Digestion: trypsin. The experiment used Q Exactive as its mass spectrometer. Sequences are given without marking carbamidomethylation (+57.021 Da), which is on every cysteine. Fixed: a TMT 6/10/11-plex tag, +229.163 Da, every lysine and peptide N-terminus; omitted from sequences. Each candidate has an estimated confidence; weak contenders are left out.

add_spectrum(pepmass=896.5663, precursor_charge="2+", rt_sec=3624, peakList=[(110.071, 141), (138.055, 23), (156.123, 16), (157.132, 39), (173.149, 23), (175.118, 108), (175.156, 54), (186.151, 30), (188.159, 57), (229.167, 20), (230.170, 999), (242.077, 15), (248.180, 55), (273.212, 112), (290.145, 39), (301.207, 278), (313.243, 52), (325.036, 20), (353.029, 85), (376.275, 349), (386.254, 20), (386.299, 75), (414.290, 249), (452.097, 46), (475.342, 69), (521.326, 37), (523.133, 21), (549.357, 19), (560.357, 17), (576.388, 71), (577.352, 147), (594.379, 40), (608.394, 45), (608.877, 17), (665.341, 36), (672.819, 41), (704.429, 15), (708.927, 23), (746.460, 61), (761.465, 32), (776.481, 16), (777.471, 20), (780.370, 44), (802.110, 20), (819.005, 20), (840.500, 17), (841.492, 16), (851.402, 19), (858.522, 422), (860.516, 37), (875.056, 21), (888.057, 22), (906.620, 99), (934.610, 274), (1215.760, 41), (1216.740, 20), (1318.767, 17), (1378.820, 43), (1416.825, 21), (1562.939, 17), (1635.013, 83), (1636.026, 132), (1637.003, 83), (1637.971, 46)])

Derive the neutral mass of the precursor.
That works out to 1791.118 Da: (m/z − 1.00728) × 2.

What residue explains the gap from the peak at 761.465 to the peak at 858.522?
Observed difference: 97.057. Matching residue: proline (P). Residue mass: 97.053.

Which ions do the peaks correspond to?
mz,ion
376.275,y1 +K
475.342,y2 +V
576.388,y3 +T
761.465,y5 +GQ
858.522,y6 +P
608.394,y7²⁺ +K
746.460,y9²⁺ +IY
301.207,b1 +A
414.290,b2 +I
577.352,b3 +Y
934.610,b4 +K
1216.740,b7 +PGQ
608.877,b7²⁺
708.927,b9²⁺ +TV
840.500,y6-H2O
841.492,y6-NH3
273.212,a1
386.299,a2
549.357,a3
888.057,prec-NH3²⁺
521.326,int(YK)
230.170,tag ion

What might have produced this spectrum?
* AIYKPGQTVK (confidence 99%)

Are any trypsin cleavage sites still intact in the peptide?
Zero missed sites.

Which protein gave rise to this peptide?
Alpha-2-macroglobulin (A2M, A0ABI7YCN6), residues 125 to 134.

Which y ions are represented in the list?
y1, y2, y3, y5, y6, y7 and y9.

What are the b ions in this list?
b1, b2, b3, b4, b7 and b9.